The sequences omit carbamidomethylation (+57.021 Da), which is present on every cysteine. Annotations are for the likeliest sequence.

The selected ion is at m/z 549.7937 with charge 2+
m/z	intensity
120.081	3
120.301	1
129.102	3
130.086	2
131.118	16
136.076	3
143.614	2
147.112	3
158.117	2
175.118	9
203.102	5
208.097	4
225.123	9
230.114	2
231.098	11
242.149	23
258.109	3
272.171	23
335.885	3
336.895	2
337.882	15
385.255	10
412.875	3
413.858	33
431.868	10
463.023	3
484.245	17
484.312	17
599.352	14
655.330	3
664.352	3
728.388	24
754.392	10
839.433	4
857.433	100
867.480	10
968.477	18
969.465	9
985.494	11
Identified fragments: y1 +R = 175.118; y2 +P = 272.171; y3 +I = 385.255; y5 +N[+0.9840]V = 599.352; y6 +E = 728.388; y7 +E = 857.433; y8 +Q = 985.494; b2 +IQ = 242.149; y7-H2O = 839.433; y8-NH3 = 968.477; y8-H2O^2 = 484.245; b2-NH3 = 225.123; int. QE-CO = 230.114; int. QE = 258.109
Leading candidate: IQEEN[+0.9840]VIPR (0.99)
Modifications: deamidation on N5; Matched intensity: 60%; Cleavages seen: 7 of 8; Organism: Homo sapiens

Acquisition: Material from Homo sapiens was analysed. Experimental condition: run type: fraction series; strain: HEK293; material: cells; fraction: 08. The enzyme used for digestion was trypsin. Note that fragmentation was by HCD.